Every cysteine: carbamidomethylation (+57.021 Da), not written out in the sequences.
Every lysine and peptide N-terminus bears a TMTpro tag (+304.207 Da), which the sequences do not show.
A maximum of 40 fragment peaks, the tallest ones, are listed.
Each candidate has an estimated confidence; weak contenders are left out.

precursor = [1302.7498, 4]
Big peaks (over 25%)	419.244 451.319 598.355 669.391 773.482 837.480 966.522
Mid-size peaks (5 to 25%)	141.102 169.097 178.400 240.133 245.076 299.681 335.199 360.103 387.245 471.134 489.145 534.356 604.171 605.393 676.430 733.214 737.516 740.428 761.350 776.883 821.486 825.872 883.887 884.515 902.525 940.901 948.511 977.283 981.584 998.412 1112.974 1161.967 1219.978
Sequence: KEDS[+79.9663]DEEEDDDS[+79.9663]EEDEEDDEDEDEDEDEIEPAAM[+15.9949]K
Estimated probability: 90%
PTMs: phosphorylation on S4, phosphorylation on S12 and oxidation on M34
Formula: C182[13C]21H308N40[15N]6O106P2S
Calculated monoisotopic mass: 5206.9847 Da
Mass error: -2.8 ppm
Bonds covered: 12 of 34
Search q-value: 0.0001
Source protein: Nucleolin (NCL, P19338)
Location: 142-176
Species: Homo sapiens
Order taken from the database: E2-D3, S4-E7, S12-I29
Annotation: {"141.10": "int PA-CO", "169.10": "int PA", "240.13": "int PAA", "245.08": "int ED", "299.68": "y2++", "335.20": "y3++", "360.10": "int EDD", "387.25": "y5-CH4SO++", "419.24": "y5++", "451.32": "y1", "489.15": "int EEDD", "534.36": "y2-CH4SO", "598.36": "y2", "605.39": "y3-CH4SO", "669.39": "y3", "676.43": "y4-CH4SO", "737.52": "b1", "740.43": "y4", "761.35": "b7++", "773.48": "y5-CH4SO", "776.88": "b8-H3PO4++", "825.87": "b8++", "837.48": "y5", "902.53": "y6-CH4SO", "940.90": "b10++", "948.51": "y6-H2O", "966.52": "y6", "981.58": "b3", "998.41": "b11++", "1161.97": "b14-H3PO4++"}

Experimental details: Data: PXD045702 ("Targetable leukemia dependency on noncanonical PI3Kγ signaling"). organism=Homo sapiens. Conditions of this sample: extract: phosphopeptide enrichment (Fe-NTA). The protease here was trypsin. Data were collected with HCD fragmentation on Orbitrap Fusion Lumos.